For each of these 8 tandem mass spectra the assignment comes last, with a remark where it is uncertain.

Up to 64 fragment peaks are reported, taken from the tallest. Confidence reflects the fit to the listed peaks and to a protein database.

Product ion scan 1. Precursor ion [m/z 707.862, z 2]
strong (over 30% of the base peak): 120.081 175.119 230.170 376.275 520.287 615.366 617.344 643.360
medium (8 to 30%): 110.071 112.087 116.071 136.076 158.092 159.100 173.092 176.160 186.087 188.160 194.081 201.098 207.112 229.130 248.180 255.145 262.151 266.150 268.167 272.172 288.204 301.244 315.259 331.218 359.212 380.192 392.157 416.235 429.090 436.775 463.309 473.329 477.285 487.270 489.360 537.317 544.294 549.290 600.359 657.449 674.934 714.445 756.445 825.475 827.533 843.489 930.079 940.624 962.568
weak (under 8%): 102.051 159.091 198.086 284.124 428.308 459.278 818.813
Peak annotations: nothing assigned
Proposed sequence: none found

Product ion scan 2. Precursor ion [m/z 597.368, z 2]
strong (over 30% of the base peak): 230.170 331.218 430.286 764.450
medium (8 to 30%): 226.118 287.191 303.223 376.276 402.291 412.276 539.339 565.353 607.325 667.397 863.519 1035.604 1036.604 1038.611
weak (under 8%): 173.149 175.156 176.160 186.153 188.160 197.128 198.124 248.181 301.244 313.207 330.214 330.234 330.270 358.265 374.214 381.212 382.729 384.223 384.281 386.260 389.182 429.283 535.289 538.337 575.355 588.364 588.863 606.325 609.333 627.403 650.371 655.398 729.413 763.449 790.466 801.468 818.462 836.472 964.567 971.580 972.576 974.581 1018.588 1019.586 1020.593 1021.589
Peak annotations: nothing assigned
Proposed sequence: no reliable match

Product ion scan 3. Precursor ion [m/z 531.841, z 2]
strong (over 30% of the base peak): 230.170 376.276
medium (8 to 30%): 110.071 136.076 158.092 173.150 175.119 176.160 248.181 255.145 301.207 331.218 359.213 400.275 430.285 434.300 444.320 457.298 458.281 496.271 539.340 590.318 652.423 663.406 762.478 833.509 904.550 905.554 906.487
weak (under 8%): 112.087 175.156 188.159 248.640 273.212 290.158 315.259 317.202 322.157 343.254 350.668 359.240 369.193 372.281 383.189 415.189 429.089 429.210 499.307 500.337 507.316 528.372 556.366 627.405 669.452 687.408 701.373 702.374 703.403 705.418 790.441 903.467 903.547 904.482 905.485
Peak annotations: nothing assigned
Proposed sequence: unidentified

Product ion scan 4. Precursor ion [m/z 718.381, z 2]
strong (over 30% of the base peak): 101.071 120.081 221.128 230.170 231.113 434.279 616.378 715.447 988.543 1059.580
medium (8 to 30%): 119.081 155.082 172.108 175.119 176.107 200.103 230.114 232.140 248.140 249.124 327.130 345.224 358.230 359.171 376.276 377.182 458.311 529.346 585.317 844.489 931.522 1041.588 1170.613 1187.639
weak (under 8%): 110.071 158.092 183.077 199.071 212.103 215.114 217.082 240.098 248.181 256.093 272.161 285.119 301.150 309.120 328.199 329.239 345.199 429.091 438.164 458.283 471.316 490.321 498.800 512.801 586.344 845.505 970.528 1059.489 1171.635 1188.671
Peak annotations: nothing assigned
Proposed sequence: no reliable match

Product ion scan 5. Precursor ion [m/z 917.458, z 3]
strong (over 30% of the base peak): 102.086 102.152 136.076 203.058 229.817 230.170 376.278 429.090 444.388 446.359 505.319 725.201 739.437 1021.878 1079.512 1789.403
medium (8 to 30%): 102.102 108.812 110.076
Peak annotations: nothing assigned
Proposed sequence: unidentified

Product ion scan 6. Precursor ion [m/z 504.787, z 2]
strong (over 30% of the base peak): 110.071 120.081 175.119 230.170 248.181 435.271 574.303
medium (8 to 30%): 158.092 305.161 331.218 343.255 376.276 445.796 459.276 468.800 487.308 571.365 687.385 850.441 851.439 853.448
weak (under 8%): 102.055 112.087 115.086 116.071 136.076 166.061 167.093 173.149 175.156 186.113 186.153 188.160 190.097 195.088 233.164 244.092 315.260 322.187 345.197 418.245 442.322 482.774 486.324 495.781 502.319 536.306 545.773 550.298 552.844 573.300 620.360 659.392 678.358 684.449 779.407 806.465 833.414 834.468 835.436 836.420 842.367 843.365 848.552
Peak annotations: nothing assigned
Proposed sequence: unidentified

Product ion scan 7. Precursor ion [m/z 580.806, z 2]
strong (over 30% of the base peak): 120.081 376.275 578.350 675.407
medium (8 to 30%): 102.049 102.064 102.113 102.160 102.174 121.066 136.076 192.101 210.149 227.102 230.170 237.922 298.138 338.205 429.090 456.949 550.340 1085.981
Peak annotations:
376.28,y1+ +K[TMT6plex]
578.35,y3+ +AM
120.08,immonium F
230.17,intact tag
Proposed sequence: [Acetyl]-M[Oxidation]FFVAMK[TMT6plex] (0.30)

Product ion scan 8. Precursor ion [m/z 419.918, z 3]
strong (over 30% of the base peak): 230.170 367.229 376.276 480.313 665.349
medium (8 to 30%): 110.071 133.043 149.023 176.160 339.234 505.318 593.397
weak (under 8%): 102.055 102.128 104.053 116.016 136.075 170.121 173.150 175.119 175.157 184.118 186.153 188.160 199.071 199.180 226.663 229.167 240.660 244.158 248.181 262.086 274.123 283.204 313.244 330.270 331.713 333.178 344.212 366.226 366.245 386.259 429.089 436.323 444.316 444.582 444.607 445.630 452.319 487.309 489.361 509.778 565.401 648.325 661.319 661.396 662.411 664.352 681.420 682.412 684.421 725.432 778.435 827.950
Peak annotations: nothing assigned
Proposed sequence: unassigned

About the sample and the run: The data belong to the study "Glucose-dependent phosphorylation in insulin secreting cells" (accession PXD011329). The analysed material came from Rattus norvegicus. Peptides were produced with trypsin as the protease. Measurements were performed with LTQ Orbitrap Elite as the instrument.